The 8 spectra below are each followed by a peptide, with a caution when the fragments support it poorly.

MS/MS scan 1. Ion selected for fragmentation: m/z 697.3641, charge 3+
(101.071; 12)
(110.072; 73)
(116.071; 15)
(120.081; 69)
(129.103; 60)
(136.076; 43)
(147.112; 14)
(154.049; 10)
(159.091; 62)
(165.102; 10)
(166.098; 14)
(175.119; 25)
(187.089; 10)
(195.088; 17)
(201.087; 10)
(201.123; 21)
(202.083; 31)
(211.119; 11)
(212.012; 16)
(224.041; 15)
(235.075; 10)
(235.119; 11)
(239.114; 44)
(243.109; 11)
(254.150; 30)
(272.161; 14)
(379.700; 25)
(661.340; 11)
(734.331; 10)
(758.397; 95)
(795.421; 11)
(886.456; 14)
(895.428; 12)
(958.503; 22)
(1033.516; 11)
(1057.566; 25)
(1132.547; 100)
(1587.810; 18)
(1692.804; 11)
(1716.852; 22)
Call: none found
Neutral mass: 2089.070 Da

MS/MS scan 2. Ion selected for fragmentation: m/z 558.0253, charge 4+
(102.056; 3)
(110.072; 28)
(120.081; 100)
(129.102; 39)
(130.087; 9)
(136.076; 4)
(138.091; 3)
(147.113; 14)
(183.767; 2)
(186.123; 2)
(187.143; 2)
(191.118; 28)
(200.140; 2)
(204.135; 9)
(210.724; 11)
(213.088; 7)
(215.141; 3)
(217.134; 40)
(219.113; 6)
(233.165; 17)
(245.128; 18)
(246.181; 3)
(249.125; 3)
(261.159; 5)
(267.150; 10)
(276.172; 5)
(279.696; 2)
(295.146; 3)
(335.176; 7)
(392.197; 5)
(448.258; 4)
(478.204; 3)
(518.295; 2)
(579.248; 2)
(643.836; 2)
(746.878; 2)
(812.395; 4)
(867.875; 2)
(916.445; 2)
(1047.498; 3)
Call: PFFLTPDHQVFDAEHLMGK
How sure: fairly confident, 90%
Modifications: none
Formula: C104H149N25O28S
Precursor mass error: -0.2 ppm
Matched intensity: 80%
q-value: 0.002
Source protein: Inosine-5'-monophosphate dehydrogenase (guaB, P21879)
Protein positions: 99-117
Protein's organism: Bacillus subtilis
Neutral mass: 2228.072 Da
Peak identities: imm(F) 120.081; a2 217.134; y1-H2O 129.102; imm(H) 110.072; b2 245.128; int. FL-CO 233.165; y1 147.113; int. FF-CO 267.150; y1-NH3 130.087; y2 204.135; y3 335.176; int. PD 213.088; b3 392.197; int. FL 261.159; y4 448.258; y14++ 812.395; int. FF 295.146; y9 1047.498; int. PDHQ 478.204; imm(E) 102.056; int. LT 215.141; int. LT-CO 187.143; y2-H2O 186.123

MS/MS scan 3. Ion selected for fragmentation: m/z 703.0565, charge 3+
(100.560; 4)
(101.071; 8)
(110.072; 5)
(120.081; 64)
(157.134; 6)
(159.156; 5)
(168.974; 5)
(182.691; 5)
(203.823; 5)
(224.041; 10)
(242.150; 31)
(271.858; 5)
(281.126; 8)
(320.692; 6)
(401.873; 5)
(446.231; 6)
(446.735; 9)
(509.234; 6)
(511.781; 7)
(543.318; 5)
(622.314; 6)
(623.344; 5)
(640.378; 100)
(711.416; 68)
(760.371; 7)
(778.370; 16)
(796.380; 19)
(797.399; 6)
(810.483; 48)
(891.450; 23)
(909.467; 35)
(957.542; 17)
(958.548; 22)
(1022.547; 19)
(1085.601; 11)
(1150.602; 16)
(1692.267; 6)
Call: HE(me)LDLSSILQFVAPGTPLR
How sure: fairly confident, 85%
Modifications: methylation on E2
Formula: C96H155N25O28
Precursor mass error: +0.2 ppm
Matched intensity: 84%
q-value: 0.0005
Source protein: DNA integrity scanning protein DisA (disA, P37573)
Protein positions: 10-28
Protein's organism: Bacillus subtilis
Neutral mass: 2106.148 Da
Peak identities: y6 640.378; y7 711.416; imm(F) 120.081; y8 810.483; b8 909.467; int. LQ 242.150; b8-H2O 891.450; b7 796.380; b9 1022.547; y9 957.542; b7-H2O 778.370; b10 1150.602; y10 1085.601; b2 281.126; imm(Q) 101.071; b9++ 511.781; b8-H2O++ 446.231; b4 509.234; y6++ 320.692; b5 622.314; y6-NH3 623.344; y5 543.318; imm(H) 110.072

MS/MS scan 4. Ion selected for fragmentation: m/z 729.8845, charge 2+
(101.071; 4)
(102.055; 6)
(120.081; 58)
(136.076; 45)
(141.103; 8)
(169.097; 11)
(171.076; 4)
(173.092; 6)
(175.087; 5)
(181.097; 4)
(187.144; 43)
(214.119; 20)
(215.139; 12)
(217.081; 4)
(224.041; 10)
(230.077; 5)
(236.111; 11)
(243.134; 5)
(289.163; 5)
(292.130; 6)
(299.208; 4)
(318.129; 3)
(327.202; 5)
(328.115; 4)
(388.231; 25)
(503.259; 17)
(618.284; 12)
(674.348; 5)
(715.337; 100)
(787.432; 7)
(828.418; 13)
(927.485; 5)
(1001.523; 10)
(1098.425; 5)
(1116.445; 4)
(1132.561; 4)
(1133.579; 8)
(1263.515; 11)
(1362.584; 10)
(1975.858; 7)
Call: GGVIMDVINAE(me)QAK
How sure: doubtful, 35%
Neutral mass: 1457.754 Da
Peak identities: b3 214.119; y9 1001.523; y7 787.432; b4 327.202; y6 674.348; imm(Q) 101.071; y10 1132.561; a4 299.208

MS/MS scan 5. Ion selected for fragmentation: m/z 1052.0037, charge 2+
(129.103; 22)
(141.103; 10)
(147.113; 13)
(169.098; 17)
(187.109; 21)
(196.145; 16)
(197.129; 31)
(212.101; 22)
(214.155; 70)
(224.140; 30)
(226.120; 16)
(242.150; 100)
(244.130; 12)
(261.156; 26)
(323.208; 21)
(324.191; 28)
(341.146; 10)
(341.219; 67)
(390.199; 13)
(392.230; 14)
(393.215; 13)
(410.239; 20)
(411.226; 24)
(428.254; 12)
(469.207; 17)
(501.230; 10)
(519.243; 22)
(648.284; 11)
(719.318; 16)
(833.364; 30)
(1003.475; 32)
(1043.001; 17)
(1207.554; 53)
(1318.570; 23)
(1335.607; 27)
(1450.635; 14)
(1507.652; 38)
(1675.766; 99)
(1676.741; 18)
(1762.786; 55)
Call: QLVSPAGN(deam)QGFGLNAEEENK
How sure: fairly confident, 95%
Modifications: deamidation on N8
Formula: C89H139N25O34
Precursor mass error: +0.6 ppm
Matched intensity: 90%
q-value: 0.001
Source protein: Aconitate hydratase A (citB, P09339)
Protein positions: 404-423
Protein's organism: Bacillus subtilis
Neutral mass: 2101.993 Da
Peak identities: b2 242.150; y16 1675.766; a2 214.155; b3 341.219; y17 1762.786; y11 1207.554; y14 1507.652; y9 1003.475; b2-H2O 224.140; y7 833.364; b3-NH3 324.191; y12 1335.607; y2 261.156; b4-NH3 411.226; y12-NH3 1318.570; y4 519.243; y1-H2O 129.103; int. VS 187.109; b3-H2O 323.208; b4-H2O 410.239; precursor-H2O++ 1043.001; int. PA 169.098; int. PAGN(deam)Q 469.207; y6 719.318; int. PAG 226.120; y13 1450.635; y3 390.199; y1 147.113; y2-NH3 244.130; b4 428.254; y5 648.284; int. PAGN(deam) 341.146; int. PA-CO 141.103; y4-H2O 501.230

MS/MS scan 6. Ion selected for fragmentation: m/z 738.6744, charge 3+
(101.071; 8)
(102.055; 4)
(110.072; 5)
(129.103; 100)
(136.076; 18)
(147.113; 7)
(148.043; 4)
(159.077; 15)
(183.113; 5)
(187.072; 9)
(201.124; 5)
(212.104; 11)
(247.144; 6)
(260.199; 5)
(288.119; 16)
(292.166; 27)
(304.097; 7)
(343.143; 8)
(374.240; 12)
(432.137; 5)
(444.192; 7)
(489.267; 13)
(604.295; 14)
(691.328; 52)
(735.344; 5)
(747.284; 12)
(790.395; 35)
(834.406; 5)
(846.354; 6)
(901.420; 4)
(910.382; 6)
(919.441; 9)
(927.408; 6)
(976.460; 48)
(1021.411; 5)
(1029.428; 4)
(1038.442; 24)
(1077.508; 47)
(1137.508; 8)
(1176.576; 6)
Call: YKPN[+0.9840]MTC[+71.0371]QVTGEVSDDNLK
How sure: leaning, 80%
Not ruled out: YKPNMTC[+71.0371]Q[+0.9840]VTGEVSDDNLK - doubtful, 5%
Source protein: Transition state regulatory protein AbrB (abrB, P08874)
Protein positions: 50-68
Protein's organism: Bacillus subtilis
Neutral mass: 2213.001 Da
Peak identities under the best match: y1-H2O 129.103; y6 691.328; y9 976.460; y10 1077.508; y7 790.395; b2 292.166; b8 1038.442; imm(Y) 136.076; int. TGE 288.119; int. TG 159.077; y5 604.295; y4 489.267; y3 374.240; int. PN[+0.9840]MTC[+71.0371]Q 747.284; y8 919.441; int. GE 187.072; b9 1137.508; imm(Q) 101.071; y1 147.113; y11 1176.576; b7 910.382; int. VT 201.124; int. VT-H2O 183.113; y2 260.199; b8-NH3 1021.411; int. SDDN 432.137; imm(E) 102.055; y8-H2O 901.420

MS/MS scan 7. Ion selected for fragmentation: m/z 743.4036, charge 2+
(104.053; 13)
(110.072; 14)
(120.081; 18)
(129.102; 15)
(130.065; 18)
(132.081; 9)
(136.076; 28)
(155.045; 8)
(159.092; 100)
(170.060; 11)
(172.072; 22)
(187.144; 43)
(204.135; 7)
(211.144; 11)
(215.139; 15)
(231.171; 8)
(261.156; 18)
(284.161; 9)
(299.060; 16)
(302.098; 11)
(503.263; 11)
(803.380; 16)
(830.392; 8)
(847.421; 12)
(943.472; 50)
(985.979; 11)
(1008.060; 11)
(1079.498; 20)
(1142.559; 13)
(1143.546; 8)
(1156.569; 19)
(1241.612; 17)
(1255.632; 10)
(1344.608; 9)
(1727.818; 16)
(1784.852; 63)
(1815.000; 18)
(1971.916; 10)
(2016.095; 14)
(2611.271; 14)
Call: none found
Neutral mass: 1484.793 Da

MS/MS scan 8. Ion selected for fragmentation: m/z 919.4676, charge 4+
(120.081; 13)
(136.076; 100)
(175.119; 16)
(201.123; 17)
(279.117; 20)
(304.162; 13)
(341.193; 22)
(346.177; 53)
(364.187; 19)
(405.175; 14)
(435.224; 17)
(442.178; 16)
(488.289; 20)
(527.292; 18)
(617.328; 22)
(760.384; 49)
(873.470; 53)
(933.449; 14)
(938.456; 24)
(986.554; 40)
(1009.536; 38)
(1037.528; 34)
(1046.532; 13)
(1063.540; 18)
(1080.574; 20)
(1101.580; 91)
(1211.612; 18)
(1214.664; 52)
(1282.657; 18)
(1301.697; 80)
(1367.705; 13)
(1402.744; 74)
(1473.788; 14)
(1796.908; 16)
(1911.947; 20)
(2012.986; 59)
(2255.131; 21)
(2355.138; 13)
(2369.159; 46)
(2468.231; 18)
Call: no peptide assigned
Neutral mass: 3673.841 Da

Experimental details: Material from Bacillus subtilis subsp. subtilis str. 168 was analysed. Digestion was done with trypsin. Measurements were performed with Q Exactive as the instrument.